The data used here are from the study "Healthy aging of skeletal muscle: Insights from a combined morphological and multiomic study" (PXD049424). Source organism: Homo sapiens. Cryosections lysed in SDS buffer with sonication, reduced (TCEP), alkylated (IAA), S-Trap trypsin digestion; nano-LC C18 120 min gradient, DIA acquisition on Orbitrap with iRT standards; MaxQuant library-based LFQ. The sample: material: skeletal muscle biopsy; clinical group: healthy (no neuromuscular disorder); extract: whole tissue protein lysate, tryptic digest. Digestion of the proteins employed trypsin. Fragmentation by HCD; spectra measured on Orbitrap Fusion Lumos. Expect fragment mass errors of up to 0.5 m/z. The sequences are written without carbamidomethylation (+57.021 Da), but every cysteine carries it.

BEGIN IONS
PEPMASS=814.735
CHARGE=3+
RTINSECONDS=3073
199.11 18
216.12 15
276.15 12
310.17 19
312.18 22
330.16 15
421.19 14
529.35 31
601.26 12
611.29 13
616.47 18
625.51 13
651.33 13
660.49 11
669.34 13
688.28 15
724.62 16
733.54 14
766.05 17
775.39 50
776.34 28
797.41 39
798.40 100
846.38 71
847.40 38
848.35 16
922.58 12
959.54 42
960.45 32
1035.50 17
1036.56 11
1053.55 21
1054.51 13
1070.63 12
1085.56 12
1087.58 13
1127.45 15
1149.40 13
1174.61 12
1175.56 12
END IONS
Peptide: ESLIM[Oxidation]NHVLNTSQLASSYQYK (99%)
Matched intensity: 57% | Cleavages seen: 10 of 20 | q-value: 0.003 | Protein's organism: Homo sapiens | Observed mass: 2441.183 Da | Order not shown by the fragments: E1-L3, I4-L9, N10-T11, Y18-Q19, Y20-K21
Annotation: 310.17 is y2, 601.26 is y4, 688.28 is y5, 775.39 is y6, 846.38 is y7, 959.54 is y8, 1087.58 is y9, 1174.61 is y10, 330.16 is b3, 1053.55 is b9, 199.11 is b2-H2O, 312.18 is b3-H2O, 1035.50 is b9-H2O, 669.34 is b12-H2O^2+, 733.54 is b13-H2O^2+, 421.19 is y3-NH3 or b7^2+, 776.34 is y6 isotope, 847.40 is y7 isotope, 960.45 is y8 isotope, 1036.56 is b9-H2O isotope, 1054.51 is b9 isotope, 1175.56 is y10 isotope